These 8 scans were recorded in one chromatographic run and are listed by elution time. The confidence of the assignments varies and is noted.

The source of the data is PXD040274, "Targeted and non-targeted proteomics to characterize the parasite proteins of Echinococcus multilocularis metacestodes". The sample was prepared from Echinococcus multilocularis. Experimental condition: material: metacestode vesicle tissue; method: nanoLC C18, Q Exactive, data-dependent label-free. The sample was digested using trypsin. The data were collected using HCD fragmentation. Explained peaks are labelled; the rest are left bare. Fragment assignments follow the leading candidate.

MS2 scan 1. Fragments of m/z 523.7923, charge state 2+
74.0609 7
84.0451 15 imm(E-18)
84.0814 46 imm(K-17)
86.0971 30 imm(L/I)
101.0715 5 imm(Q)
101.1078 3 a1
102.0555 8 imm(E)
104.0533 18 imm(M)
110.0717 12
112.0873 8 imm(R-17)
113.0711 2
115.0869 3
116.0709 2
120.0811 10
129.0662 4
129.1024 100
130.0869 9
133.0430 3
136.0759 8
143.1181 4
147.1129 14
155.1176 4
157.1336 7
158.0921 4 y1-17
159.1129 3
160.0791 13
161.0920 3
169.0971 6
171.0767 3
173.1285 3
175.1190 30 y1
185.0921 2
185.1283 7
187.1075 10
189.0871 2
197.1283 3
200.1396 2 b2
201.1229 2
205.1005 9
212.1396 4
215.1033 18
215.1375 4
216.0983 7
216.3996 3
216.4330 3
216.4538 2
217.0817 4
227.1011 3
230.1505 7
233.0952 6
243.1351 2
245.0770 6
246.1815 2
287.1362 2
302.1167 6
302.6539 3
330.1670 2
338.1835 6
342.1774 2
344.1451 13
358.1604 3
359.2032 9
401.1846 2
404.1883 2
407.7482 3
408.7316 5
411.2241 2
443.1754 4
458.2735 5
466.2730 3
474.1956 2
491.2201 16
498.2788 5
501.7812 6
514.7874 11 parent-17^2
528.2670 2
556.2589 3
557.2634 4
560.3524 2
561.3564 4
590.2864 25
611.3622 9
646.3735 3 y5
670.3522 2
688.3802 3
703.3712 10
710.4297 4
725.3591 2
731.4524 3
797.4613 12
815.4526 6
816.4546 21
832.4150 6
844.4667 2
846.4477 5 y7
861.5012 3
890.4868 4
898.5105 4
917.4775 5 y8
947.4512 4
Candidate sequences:
1) KAAELMVQR selected as M+1: 25%
Measured neutral mass: 1045.570 Da (M+1 peak)

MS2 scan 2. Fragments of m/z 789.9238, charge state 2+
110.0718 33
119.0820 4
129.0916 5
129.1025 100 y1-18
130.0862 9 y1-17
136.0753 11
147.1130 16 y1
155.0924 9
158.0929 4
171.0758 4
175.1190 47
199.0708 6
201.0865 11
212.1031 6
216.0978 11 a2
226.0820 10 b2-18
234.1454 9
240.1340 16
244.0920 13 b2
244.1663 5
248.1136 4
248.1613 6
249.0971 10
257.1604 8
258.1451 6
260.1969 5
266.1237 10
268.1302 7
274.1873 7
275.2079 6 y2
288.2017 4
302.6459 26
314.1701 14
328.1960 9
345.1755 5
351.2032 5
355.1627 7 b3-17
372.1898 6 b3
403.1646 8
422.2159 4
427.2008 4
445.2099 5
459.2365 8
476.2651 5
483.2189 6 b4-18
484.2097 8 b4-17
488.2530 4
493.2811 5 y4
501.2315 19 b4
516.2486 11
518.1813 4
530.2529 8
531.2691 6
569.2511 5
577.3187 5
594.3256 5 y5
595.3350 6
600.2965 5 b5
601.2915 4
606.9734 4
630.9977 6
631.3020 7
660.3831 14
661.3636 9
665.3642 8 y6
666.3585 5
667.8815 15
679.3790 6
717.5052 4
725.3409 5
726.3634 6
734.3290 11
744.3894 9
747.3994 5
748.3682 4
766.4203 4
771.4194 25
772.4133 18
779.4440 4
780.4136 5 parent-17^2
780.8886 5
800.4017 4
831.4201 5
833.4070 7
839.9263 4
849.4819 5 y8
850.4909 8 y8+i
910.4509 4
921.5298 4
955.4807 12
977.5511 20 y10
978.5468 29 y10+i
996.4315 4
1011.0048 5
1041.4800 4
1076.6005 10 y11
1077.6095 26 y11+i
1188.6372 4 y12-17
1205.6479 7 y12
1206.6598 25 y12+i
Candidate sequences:
1) NEKEVGAAIATSMKK selected as M+2: 99%
Molecular formula: C66H117N19O23S
Intensity explained: 38%
Measured neutral mass: 1577.833 Da (M+2 peak)

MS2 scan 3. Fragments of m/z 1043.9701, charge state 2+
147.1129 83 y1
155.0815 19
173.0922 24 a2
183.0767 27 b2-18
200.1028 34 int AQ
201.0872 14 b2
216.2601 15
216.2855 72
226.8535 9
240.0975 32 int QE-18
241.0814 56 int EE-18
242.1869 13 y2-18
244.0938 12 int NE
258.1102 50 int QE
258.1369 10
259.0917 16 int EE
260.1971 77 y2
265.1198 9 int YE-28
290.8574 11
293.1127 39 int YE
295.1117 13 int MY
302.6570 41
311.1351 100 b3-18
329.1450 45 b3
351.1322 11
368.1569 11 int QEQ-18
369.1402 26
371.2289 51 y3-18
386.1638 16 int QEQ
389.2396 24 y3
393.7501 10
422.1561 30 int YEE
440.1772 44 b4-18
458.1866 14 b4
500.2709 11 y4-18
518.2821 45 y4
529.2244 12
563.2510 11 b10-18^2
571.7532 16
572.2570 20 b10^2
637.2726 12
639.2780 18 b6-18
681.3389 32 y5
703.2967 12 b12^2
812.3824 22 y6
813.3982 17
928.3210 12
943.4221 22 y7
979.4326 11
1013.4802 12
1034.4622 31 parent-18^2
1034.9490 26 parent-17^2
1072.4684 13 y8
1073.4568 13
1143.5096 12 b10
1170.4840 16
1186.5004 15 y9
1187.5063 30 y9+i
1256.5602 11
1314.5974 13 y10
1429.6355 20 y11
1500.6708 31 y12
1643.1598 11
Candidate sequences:
1) EAQEQAN[Deamidated]KNEMMYEELK selected as M+1: 50%
2) EAQEQANKNEMMYEELK selected as M+2: 40%
The 1 Da shift has two readings: isotope or deamidation.
Measured neutral mass: 2085.926 Da (M+1 peak)

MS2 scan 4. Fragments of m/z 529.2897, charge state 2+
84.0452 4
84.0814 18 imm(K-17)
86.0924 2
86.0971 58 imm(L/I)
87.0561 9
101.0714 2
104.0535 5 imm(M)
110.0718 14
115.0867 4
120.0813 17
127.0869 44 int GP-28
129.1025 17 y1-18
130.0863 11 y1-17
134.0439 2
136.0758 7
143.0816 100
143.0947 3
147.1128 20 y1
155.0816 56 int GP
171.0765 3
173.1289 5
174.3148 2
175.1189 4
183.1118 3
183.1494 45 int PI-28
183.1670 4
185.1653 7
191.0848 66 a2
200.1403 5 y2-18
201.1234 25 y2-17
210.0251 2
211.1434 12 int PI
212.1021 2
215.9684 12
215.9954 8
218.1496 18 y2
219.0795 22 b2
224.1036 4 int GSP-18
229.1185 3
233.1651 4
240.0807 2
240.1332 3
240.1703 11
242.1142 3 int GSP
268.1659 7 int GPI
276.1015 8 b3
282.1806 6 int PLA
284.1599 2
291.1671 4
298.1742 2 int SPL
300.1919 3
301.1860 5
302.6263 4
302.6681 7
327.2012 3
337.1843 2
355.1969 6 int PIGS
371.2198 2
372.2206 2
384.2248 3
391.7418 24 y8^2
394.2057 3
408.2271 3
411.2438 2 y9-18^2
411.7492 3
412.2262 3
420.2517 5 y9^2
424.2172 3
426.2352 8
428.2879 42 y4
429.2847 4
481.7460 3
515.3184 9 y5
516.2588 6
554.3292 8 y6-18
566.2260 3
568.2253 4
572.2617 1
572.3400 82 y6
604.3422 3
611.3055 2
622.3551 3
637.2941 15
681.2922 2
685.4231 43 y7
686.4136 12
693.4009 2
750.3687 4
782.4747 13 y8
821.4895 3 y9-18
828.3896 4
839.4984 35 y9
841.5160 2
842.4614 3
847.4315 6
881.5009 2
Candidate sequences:
1) SMGPIGSPLAK: 99%
Molecular formula: C46H80N12O14S
Error: +1.0 ppm
Intensity explained: 66%
Measured neutral mass: 1056.565 Da

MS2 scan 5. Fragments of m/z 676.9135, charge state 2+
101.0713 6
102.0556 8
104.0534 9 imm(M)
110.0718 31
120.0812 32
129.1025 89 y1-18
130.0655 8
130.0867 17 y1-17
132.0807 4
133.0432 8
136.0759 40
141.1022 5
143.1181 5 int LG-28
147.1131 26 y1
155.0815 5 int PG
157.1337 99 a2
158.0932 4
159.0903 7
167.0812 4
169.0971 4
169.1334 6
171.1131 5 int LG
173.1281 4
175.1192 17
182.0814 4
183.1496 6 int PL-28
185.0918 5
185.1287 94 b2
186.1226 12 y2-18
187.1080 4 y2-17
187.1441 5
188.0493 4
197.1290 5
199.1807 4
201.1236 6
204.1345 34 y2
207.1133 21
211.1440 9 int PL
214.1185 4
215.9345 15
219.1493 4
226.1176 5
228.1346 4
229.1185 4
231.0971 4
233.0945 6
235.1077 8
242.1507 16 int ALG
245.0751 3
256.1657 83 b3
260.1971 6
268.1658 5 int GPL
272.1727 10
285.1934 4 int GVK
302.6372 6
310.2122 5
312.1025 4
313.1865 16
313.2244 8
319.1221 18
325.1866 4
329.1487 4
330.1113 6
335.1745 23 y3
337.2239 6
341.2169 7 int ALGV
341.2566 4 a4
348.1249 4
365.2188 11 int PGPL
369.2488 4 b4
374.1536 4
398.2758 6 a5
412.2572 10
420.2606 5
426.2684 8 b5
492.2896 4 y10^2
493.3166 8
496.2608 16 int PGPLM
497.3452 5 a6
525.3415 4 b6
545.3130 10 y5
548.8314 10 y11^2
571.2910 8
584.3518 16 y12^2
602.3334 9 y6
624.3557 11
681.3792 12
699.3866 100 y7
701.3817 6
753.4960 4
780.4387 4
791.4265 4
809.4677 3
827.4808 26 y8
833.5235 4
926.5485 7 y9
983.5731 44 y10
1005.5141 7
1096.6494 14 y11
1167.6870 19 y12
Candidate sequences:
1) AIALGVKPGPLMGK selected as M+1: 99%
Molecular formula: C62H110N16O15S
Intensity explained: 64%
Measured neutral mass: 1351.812 Da (M+1 peak)

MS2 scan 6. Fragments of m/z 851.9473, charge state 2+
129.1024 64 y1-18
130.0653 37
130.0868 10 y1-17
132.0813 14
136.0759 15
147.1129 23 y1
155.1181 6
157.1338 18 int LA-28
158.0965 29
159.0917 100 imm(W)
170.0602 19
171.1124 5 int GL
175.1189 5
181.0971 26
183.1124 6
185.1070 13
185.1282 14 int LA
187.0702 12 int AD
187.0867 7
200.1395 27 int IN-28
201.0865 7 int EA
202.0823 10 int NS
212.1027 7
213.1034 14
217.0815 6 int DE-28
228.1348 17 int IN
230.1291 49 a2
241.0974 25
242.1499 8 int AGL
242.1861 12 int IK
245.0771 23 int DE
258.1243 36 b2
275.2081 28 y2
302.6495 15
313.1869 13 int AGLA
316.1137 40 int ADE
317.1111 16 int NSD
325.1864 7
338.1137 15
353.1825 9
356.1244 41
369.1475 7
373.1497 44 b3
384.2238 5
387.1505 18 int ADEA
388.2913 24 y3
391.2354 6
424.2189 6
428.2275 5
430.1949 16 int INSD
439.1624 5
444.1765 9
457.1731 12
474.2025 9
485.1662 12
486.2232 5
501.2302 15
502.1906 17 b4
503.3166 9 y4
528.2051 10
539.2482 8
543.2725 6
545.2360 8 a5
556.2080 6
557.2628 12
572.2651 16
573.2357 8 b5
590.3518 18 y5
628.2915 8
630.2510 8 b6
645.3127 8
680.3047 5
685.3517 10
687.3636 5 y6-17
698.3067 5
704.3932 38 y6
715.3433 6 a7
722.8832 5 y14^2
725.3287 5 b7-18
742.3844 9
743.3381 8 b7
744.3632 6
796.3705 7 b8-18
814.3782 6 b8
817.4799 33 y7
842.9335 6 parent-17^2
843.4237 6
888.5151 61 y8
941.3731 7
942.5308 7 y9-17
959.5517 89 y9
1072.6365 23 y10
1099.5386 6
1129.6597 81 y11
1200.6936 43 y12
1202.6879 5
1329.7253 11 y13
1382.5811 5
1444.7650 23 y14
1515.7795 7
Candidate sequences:
1) WADEAGLAAINSDIKK selected as M+1: 99%
Molecular formula: C75H120N20O25
Intensity explained: 68%
Measured neutral mass: 1701.880 Da (M+1 peak)

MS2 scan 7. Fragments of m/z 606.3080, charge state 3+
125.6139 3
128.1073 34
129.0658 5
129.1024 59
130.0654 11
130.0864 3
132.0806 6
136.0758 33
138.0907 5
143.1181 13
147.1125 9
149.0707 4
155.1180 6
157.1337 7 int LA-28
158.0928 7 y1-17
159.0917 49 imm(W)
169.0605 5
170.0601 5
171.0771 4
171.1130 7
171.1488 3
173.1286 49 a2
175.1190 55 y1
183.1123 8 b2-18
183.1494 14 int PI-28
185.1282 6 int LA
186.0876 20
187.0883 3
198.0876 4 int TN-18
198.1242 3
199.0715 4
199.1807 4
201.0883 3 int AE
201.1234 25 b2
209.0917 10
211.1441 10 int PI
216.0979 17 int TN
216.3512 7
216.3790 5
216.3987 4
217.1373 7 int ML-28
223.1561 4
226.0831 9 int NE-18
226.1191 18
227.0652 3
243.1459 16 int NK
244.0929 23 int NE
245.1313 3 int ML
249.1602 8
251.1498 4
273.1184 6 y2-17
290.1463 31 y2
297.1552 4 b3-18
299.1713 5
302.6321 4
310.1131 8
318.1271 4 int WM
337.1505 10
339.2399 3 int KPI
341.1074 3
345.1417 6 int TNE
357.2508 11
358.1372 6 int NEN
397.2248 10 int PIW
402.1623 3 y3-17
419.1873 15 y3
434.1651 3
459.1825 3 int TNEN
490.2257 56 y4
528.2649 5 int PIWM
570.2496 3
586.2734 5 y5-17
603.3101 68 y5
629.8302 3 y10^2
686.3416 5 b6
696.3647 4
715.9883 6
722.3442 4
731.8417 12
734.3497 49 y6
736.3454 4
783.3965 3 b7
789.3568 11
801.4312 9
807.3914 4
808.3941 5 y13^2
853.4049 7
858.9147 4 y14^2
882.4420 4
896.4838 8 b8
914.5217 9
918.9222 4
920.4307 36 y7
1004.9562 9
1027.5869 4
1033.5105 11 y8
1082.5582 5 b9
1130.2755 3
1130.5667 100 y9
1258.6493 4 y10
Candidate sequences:
1) VTNENKPIWMLAEDR selected as M+1: 99%
Molecular formula: C79H126N22O25S
Intensity explained: 63%
Measured neutral mass: 1815.902 Da (M+1 peak)

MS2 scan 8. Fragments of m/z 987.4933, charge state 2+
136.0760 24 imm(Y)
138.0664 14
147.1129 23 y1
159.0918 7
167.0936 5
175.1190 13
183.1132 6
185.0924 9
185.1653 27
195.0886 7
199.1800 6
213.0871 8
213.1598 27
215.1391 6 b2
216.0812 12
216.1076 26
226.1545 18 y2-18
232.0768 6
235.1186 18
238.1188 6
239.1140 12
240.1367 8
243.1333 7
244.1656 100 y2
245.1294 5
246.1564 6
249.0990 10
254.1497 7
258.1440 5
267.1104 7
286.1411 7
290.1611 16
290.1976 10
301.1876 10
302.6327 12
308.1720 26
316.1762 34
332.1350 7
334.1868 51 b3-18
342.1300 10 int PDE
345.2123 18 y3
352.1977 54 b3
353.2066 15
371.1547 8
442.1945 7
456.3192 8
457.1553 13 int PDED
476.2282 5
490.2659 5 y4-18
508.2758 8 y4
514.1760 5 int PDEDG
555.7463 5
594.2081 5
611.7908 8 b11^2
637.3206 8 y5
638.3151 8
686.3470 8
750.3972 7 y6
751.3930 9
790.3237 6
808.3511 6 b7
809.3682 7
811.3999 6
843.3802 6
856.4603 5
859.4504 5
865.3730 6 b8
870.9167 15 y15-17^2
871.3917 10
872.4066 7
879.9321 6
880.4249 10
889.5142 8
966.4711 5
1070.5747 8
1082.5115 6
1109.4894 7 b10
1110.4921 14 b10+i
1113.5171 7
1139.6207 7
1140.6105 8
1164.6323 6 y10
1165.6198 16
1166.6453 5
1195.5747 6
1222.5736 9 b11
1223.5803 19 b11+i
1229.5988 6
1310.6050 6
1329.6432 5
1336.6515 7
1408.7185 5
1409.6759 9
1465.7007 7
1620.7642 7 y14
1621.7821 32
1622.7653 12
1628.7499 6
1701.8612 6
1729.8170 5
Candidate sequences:
1) ITHPDEDGPFLIEYTPK selected as M+2: 99%
Molecular formula: C91H134N20O29
Intensity explained: 39%
Measured neutral mass: 1972.972 Da (M+2 peak)